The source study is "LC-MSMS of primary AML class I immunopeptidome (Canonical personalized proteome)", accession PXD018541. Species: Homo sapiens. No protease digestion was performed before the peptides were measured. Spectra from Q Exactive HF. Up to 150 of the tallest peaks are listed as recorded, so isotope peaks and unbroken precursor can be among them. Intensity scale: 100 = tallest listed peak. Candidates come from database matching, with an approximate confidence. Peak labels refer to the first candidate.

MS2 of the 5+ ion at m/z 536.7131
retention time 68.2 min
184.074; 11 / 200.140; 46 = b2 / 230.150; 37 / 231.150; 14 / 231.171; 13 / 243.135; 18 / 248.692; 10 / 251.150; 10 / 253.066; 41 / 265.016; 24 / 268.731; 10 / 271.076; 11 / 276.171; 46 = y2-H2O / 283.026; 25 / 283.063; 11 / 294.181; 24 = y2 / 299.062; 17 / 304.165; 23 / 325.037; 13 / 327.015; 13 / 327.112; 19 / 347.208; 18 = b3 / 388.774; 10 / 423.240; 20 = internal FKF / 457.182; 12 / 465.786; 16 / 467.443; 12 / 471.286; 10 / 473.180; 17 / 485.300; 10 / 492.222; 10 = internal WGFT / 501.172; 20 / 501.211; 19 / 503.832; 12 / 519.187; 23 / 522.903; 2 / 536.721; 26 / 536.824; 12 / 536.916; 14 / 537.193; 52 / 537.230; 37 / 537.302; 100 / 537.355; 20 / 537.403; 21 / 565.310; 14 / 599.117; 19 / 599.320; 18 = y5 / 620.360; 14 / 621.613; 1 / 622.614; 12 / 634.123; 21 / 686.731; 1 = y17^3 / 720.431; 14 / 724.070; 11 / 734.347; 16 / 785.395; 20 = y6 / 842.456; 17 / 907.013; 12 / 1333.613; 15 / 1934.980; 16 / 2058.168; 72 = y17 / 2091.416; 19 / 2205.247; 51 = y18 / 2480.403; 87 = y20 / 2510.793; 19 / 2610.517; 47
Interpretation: AKFKFPGRQKIHISKKWGFTKF [0.90]
Mods: none | Elemental formula: C131H199N35O26 | Mass error: -1.3 ppm | Explained intensity: 29% | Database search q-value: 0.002 | Neutral mass: 2678.529 Da | Order not shown by the fragments: A1-K2, P6-K16, G18-T20, K21-F22